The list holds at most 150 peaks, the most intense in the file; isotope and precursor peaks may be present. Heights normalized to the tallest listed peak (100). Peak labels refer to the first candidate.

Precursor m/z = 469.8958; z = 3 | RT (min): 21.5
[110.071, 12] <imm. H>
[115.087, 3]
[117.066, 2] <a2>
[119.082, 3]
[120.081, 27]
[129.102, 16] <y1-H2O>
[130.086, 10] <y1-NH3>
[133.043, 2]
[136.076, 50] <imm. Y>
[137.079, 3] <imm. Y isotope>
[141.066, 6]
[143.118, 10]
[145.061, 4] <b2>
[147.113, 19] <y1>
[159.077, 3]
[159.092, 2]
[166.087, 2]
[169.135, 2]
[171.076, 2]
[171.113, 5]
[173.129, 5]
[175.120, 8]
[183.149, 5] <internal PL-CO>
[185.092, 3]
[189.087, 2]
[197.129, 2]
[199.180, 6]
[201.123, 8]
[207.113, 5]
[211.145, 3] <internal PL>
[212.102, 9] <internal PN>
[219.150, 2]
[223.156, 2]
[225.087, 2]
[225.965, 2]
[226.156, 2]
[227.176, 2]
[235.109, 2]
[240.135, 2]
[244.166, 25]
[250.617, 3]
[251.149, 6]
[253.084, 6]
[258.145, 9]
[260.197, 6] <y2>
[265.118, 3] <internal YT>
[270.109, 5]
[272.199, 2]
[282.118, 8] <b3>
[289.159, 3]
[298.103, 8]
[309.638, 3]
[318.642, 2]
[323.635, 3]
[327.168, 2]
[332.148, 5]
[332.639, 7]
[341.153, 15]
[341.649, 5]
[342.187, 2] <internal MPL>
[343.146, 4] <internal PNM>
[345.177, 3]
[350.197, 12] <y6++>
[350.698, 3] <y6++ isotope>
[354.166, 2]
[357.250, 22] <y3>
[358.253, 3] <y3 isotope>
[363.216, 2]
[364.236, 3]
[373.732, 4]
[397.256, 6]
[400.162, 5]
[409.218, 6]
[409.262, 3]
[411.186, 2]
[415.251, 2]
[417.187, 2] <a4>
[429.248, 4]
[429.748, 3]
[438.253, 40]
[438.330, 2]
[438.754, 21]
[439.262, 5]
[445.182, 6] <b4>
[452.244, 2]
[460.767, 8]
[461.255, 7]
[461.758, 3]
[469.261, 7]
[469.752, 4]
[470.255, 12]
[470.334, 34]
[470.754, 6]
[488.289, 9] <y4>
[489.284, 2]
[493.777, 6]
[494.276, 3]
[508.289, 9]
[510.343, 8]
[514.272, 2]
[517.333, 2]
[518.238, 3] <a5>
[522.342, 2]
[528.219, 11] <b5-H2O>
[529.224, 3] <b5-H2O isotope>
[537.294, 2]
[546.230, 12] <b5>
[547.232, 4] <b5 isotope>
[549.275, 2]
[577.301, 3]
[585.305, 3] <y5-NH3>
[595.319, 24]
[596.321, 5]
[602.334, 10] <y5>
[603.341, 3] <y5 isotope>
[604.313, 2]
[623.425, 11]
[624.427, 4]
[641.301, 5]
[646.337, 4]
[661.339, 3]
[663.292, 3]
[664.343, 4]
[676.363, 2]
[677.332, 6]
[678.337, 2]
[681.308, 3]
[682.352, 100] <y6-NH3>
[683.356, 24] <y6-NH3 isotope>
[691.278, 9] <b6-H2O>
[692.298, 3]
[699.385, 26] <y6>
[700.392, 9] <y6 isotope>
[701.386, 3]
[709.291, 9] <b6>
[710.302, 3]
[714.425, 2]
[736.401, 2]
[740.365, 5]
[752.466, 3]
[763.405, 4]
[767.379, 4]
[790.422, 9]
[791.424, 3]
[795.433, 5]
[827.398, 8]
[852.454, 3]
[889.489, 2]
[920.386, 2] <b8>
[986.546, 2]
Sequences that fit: {"SGHYTYPNMPLK": 0.99}
PTMs: none; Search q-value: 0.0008; Termini: one end was not made by the enzyme

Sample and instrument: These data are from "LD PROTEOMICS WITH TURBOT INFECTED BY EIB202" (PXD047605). Species: Scophthalmus maximus. Recorded for this sample: material: liver lipid droplets; time: 48 hours post-injection; treatment: PBS injection (control). The protease used was trypsin. Which instrument and fragmentation? Q Exactive HF and HCD.